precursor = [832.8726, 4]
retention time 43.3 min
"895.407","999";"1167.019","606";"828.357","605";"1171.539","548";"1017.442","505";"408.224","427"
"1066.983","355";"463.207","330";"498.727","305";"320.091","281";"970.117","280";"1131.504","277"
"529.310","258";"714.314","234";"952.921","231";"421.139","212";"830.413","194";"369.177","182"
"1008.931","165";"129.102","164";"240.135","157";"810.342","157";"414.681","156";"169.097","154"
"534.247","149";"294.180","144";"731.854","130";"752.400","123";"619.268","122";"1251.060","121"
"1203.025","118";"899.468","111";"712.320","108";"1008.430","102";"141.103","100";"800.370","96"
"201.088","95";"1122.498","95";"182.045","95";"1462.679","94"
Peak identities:
mz,ion
129.102,y1-H2O
141.103,int PA-CO
169.097,int PA
201.088,int AE
240.135,int PAA
294.180,int PPV
320.091,b2
369.177,int PAAE
408.224,int PPVN
421.139,b3
529.310,y4
714.314,b6
731.854,y11++
810.342,b7-H2O
828.357,b7
830.413,y6
895.407,y14++
952.921,y15++
970.117,y25+++
1008.430,y16-H2O++
1008.931,y16-NH3++
1017.442,y16++
1066.983,y17++
1122.498,y18-H2O++
1131.504,y18++
1167.019,y19++
1171.539,y9
1251.060,y21++
Possible sequences:
1. (+57.02)-DM(+15.99)TPPVNPAAEVEDPDDYKPEDWDERPK, probability 70%
2. D(+57.02)M(+15.99)TPPVNPAAEVEDPDDYKPEDWDERPK, probability 20%
The peaks do not settle the modification site.

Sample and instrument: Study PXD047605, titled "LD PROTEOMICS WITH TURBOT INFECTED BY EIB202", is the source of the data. Sampled organism(s): Scophthalmus maximus. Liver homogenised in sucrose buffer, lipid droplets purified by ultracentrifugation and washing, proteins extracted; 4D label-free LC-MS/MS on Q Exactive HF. Conditions of this sample: material: liver lipid droplets; time: 48 hours post-injection; treatment: PBS injection (control). Protease: trypsin. Fragmentation: HCD; instrument: Q Exactive HF.